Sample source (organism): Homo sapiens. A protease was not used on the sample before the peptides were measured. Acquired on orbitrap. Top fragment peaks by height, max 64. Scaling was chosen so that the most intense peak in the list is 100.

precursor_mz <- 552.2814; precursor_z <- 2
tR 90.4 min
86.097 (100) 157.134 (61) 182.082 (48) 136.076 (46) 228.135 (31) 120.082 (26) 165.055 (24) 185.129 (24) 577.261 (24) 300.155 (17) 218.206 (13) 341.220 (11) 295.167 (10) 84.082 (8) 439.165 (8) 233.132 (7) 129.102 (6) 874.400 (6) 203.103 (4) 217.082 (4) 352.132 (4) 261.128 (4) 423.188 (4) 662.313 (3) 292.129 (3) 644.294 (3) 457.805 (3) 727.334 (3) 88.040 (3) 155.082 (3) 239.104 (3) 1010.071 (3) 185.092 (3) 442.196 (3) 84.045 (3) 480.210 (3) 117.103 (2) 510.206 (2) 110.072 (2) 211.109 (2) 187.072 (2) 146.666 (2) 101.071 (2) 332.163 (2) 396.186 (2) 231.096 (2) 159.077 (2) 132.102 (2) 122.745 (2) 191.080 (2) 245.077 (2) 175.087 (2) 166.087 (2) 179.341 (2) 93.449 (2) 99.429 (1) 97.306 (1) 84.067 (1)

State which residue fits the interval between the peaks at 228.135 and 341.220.
It works out to 113.085, which fits leucine or isoleucine (L/I) (residue mass 113.084).

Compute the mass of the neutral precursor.
1102.548 Da, found by subtracting 1.00728 from the m/z and multiplying the difference by 2.

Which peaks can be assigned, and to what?
182.082,y1 +Y
239.104,y2 +G
423.188,y4 +PS
480.210,y5 +G
577.261,y6 +P
228.135,b2 +VQ
341.220,b3 +L
211.109,b2-NH3
155.082,internal PG
185.092,internal PS
396.186,internal PGPSG
84.045,immonium Q-NH3
86.097,immonium L/I
101.071,immonium Q
136.076,immonium Y

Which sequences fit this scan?
VQLWPGPSGY
Probability: 0.99